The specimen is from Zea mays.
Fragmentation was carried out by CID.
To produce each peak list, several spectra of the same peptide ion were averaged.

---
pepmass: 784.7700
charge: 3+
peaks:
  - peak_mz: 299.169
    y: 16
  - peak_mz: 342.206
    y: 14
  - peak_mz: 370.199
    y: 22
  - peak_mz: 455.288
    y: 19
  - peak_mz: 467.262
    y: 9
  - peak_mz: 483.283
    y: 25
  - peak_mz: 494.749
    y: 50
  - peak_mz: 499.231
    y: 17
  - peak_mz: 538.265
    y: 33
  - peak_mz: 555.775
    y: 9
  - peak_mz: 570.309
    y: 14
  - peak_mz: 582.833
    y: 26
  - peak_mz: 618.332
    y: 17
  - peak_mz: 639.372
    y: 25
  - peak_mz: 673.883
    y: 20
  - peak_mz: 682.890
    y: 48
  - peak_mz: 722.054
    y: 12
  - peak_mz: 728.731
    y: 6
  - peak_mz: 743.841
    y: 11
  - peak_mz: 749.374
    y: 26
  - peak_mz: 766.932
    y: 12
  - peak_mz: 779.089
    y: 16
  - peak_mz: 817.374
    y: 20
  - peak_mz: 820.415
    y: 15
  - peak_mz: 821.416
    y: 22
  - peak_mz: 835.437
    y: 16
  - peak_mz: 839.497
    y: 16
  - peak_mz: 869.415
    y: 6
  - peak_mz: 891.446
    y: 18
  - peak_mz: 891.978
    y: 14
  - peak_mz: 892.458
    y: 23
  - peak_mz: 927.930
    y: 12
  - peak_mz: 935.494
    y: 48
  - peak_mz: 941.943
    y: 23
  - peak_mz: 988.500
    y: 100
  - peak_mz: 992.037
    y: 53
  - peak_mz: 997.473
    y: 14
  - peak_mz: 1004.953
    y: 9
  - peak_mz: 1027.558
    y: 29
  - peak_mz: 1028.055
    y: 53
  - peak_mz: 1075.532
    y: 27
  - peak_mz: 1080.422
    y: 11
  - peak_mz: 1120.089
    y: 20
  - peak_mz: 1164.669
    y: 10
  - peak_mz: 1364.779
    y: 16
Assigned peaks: 299.169: b3 | 342.206: a4 | 370.199: b4 | 455.288: a5 | 483.283: b5 | 494.749: y9++ | 538.265: y10++ | 570.309: b6 | 582.833: b11++ | 618.332: y5 | 639.372: b12++ | 673.883: b13-H2O++ | 682.890: b13++ | 749.374: y6 | 766.932: b15++ | 779.089: parent-NH3+++ | 820.415: y7 | 835.437: y15++ | 839.497: b8 | 891.446: y8 | 891.978: y16++ | 935.494: y17++ | 988.500: y9 | 992.037: y18++ | 1027.558: y19++ | 1028.055: y19++ isotope | 1075.532: y10 | 1120.089: y21++ | 1164.669: b11 | 1364.779: b13
Putative IDs:
#1 LGQALSIRPDILSPAAMTELQK	99%
Elemental formula: C103H178N28O32S
Theoretical neutral mass: 2351.2883 Da
Matched intensity: 80%
Cleavages seen: 14 of 21